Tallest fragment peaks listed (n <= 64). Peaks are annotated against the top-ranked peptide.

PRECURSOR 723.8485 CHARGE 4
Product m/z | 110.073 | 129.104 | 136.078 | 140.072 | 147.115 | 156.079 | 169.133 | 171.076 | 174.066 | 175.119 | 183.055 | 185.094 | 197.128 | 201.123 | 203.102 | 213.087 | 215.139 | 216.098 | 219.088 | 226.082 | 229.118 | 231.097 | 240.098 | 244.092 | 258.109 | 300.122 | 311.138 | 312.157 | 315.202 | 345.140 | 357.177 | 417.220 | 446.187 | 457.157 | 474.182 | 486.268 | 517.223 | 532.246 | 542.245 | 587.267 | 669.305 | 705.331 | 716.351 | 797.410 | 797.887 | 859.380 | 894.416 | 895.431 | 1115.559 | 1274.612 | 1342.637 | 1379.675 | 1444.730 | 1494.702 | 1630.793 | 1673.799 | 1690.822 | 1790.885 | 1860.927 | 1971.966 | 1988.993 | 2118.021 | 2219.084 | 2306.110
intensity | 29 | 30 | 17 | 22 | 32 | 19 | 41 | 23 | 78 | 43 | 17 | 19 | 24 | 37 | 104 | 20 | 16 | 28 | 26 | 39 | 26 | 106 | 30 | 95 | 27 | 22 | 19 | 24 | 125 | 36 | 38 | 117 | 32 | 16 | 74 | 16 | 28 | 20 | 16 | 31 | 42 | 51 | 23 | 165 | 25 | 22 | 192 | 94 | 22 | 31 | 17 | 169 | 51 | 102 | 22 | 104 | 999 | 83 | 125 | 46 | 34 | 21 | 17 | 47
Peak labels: [(175.119, "y1 +R"), (417.220, "y3 +NQ"), (532.246, "y4 +D"), (669.305, "y5 +H"), (894.416, "y7 +PQ"), (1379.675, "y11"), (1494.702, "y12 +D"), (1690.822, "y14 +PV"), (1860.927, "y16 +AV"), (1988.993, "y17 +Q"), (2118.021, "y18 +E"), (2219.084, "y19 +T"), (2306.110, "y20 +S"), (1274.612, "y22(2+) +EI"), (231.097, "b2 +TE"), (345.140, "b3 +N"), (474.182, "b4 +E"), (587.267, "b5 +I"), (1673.799, "y14-NH3"), (1971.966, "y17-NH3"), (213.087, "b2-H2O"), (457.157, "b4-NH3"), (203.102, "a2"), (446.187, "a4"), (169.133, "int(VP-CO)"), (197.128, "int(VP)"), (201.123, "int(IS)"), (215.139, "int(TL)"), (216.098, "int(EN-CO)"), (226.082, "int(EN-H2O)"), (240.098, "int(EQ-H2O)"), (244.092, "int(EN)"), (258.109, "int(EQ)"), (312.157, "int(PVD)"), (357.177, "int(NEI)"), (486.268, "int(DTLR)"), (110.073, "immonium H")]
Possible sequences:
1. TENEISTEQAVPVDTLRDPQHDNQR, very strong
Elemental formula: C118H190N38O47; Theoretical neutral mass: 2891.3646 Da; Matched intensity: 73%; Bond coverage: 16 of 24; Protein: Cytochrome b-c1 complex subunit Rieske, mitochondrial (LOC118273531, A0A650AV40); Protein positions: 177-201; Species: Spodoptera frugiperda; Neutral mass: 2891.365 Da; Order not fixed by the main ion series: T1-E2, A10-V11, P12-V13, T15-D18, P19-Q20, N23-Q24

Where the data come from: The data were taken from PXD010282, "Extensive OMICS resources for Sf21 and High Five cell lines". Organisms in this study: Spodoptera frugiperda and Trichoplusia ni. Experimental condition: strain: Sf21; material: cells; extract: tryptic peptides, high pH reversed-phase prefractionated; method: MaxQuant Andromeda peak list, HCD FTMS. For digestion, trypsin was used. Where isotope peaks gave a fragment's charge, it was converted to its singly charged m/z.